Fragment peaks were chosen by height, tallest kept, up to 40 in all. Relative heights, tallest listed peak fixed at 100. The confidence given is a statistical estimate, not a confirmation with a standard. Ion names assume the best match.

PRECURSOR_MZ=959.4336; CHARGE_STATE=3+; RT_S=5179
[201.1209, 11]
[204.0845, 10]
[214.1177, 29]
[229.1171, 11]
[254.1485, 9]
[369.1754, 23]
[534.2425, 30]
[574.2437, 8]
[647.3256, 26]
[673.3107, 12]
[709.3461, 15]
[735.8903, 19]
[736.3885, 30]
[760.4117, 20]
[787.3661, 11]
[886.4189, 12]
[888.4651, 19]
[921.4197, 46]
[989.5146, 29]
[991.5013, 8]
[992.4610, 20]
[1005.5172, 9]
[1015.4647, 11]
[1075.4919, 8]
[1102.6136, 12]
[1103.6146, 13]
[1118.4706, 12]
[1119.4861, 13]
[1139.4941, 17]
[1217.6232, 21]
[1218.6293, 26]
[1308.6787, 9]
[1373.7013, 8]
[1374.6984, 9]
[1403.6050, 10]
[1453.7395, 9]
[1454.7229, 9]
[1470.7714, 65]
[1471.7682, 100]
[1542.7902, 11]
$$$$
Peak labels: 709.3461 [y6], 921.4197 [y8 +PD], 992.4610 [y9 +A], 1139.4941 [y10 +M(+15.99)], 229.1171 [b2 +DI], 1005.5172 [b9], 1075.4919 [y10-CH4SO], 201.1209 [a2]
Shortlist:
1) DIFPNTVFADSN(+0.98)IDSVM(+15.99)APDAFVC(+57.02)GR via the M+1 peak | 40%
2) DIFPN(+0.98)TVFADSNIDSVM(+15.99)APDAFVC(+57.02)GR via the M+1 peak | 15%
Precursor neutral mass: 2875.279 Da (M+1 peak)

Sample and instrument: Sample species: Homo sapiens. Sample conditions: material: depleted plasma; time: baseline; treatment: none (pre-treatment); clinical group: axial spondyloarthritis, responder. Digestion of the proteins employed trypsin. Instrument | Q Exactive HF.